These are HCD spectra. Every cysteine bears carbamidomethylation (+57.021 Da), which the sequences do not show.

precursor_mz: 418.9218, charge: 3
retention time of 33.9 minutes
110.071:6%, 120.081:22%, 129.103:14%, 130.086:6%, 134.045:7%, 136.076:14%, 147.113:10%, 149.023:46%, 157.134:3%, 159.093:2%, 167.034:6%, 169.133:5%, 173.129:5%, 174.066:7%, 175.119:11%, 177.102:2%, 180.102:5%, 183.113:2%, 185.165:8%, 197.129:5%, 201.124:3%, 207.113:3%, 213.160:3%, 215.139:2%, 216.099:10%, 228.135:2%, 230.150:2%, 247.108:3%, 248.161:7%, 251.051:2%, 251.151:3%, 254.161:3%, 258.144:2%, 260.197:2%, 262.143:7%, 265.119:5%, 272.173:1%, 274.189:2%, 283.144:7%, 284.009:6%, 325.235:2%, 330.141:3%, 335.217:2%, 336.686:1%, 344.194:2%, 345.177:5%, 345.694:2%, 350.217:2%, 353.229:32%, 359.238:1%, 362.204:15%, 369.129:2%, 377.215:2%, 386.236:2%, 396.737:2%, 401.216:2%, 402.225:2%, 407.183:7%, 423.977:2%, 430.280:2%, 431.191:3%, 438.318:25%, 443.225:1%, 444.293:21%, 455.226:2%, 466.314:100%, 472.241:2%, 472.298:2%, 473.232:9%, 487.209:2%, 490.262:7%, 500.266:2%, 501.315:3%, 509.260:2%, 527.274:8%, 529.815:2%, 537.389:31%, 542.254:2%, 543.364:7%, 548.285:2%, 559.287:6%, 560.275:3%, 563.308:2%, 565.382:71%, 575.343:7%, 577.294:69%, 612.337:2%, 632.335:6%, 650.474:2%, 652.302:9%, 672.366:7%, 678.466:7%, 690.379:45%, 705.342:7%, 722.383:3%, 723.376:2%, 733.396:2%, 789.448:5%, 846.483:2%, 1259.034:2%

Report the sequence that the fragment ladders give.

With m/z 418.9218 and charge 3+, the precursor has a neutral mass of 1253.744 Da.

y ions read from the C-terminal end; the starting point is water plus a proton (19.018):
y1 147.113: +128.095 = K
y2 248.161: +101.048 = T
y3 362.204: +114.043 = N
y4 490.262: +128.058 = Q
y5 577.294: +87.032 = S
y6 690.379: +113.085 = L/I
y7 789.448: +99.069 = V
Final y -> MH+: 465.30 = a stretch of undetermined residues

b ions, from the N-terminus, starting at a proton (1.007):
b2 254.161: +253.154 = possibly P + R (order not shown)
b3 353.229: +99.068 = V
b4 466.314: +113.085 = L/I
b5 565.382: +99.068 = V
b6 678.466: +113.084 = L/I

Combined: <gap 253.154>VLVLSQNTK. These steps give only the mass of each gap. Any L could be I.

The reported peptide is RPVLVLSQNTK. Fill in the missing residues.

RP accounts for the 253.154 gap (calc. 253.154).
Calculated mass 1253.746 Da; observed 1253.744 Da.

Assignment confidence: secure
Assigned peaks: y1 = 147.113, y2 = 248.161, y3 = 362.204, y4 = 490.262, y5 = 577.294, y6 = 690.379, y6 2+ = 345.694, y7 = 789.448, b2 = 254.161, b3 = 353.229, b4 = 466.314, b5 = 565.382, b6 = 678.466, y1-H2O = 129.103, y1-NH3 = 130.086, y2-H2O = 230.150, y3-H2O = 344.194, y3-NH3 = 345.177, y4-NH3 = 473.232, y5-H2O = 559.287, y6-H2O = 672.366, y6-H2O 2+ = 336.686, b3-H2O = 335.217, b5-H2O 2+ = 274.189, a3 = 325.235, a4 = 438.318, a5 = 537.389, a6 = 650.474, internal PV-CO = 169.133, internal LS-CO = 173.129, internal LS-H2O = 183.113, internal VL-CO = 185.165, internal PV = 197.129, internal LS = 201.124, internal VL = 213.160, internal SQ = 216.099, internal SQN = 330.141, internal SQNT = 431.191, internal LSQN = 443.225